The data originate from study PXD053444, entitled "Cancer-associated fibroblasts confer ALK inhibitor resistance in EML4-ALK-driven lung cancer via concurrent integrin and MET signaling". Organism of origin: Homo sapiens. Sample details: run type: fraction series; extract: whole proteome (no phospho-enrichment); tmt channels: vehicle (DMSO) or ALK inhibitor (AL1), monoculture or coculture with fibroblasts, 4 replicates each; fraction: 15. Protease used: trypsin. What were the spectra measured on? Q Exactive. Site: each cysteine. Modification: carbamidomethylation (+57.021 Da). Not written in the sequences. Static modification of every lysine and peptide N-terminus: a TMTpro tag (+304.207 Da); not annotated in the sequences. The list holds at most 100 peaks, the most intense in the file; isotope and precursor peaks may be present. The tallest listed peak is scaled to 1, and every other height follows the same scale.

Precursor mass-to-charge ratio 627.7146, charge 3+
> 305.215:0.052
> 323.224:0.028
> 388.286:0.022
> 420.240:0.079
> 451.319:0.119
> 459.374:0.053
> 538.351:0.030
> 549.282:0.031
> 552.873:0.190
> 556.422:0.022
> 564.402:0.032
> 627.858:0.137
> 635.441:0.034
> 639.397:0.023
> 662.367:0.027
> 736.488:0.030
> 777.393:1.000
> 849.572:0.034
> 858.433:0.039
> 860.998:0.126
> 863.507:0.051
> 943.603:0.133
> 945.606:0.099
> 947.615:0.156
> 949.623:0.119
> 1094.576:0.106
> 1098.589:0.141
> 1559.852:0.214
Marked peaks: {"777.39": "b4", "552.87": "y7++", "451.32": "y1", "420.24": "b1", "305.22": "intact tag", "635.44": "y3", "849.57": "y5", "564.40": "y2", "549.28": "b2", "736.49": "y4", "662.37": "b3"}
Proposed peptides:
1) DELDVRITALK (99%)
Modifications: only the fixed ones; Molecular formula: C71[13C]14H147N17[15N]4O25; Cleavages seen: 9 of 10; Source protein: Nucleoprotein TPR (TPR, P12270); Position in protein: 1593-1603; Taxon: Homo sapiens; Stretches of unproven order: V5-R6